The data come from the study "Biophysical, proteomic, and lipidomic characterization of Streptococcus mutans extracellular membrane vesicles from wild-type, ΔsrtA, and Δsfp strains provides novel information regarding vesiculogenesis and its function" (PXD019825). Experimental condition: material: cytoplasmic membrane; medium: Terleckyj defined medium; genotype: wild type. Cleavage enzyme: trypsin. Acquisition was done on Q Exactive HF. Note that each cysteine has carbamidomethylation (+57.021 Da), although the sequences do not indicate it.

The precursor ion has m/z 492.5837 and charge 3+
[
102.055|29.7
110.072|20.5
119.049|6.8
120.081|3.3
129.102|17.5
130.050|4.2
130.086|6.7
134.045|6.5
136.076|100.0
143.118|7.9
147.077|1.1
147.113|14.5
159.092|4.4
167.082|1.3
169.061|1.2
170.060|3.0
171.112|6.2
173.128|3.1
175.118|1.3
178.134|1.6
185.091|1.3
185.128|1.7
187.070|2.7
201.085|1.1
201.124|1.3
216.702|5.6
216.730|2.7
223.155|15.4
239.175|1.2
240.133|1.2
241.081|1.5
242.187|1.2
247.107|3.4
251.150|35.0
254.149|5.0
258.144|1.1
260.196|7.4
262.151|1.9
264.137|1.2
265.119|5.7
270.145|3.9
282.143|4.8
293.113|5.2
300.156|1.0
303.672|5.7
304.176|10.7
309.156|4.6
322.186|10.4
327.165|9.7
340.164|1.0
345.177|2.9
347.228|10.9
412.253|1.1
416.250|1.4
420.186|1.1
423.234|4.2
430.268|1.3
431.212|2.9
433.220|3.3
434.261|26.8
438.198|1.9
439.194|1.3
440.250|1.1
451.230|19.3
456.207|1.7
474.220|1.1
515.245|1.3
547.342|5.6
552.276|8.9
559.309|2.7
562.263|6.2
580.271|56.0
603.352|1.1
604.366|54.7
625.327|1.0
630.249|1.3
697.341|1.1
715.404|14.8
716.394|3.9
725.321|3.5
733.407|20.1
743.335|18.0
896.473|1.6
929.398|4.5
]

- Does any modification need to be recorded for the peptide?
  No, there is none to report.

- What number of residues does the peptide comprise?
  The peptide is 13 residues long.

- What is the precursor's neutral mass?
  Neutral mass: 1474.729 Da; formula: (m/z − 1.00728) × 3.

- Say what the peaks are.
  - 147.113: y1 +K
- 260.196: y2 +I
- 347.228: y3 +S
- 434.261: y4 +S
- 547.342: y5 +I
- 604.366: y6 +G
- 733.407: y7 +E
- 896.473: y8 +Y
- 251.150: b2 +HL
- 322.186: b3 +A
- 451.230: b4 +E
- 580.271: b5 +E
- 743.335: b6 +Y
- 929.398: b8 +EG
- 129.102: y1-H2O
- 130.086: y1-NH3
- 242.187: y2-H2O
- 416.250: y4-H2O
- 304.176: b3-H2O
- 433.220: b4-H2O
- 562.263: b5-H2O
- 725.321: b6-H2O
- 223.155: a2
- 423.234: a4
- 552.276: a5
- 143.118: int. GI-CO
- 169.061: int. EG-H2O
- 171.112: int. GI
- 173.128: int. IS-CO
- 185.128: int. LA
- 187.070: int. EG
- 201.085: int. AE
- 201.124: int. IS
- 240.133: int. GIS-H2O
- 258.144: int. GIS
- 265.119: int. EY-CO
- 282.143: int. EGI-H2O
- 293.113: int. EY
- 300.156: int. EGI
- 345.177: int. GISS
- 102.055: imm(E)
- 110.072: imm(H)
- 136.076: imm(Y)

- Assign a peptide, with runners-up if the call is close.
  HLAEEYEGISSIK 99%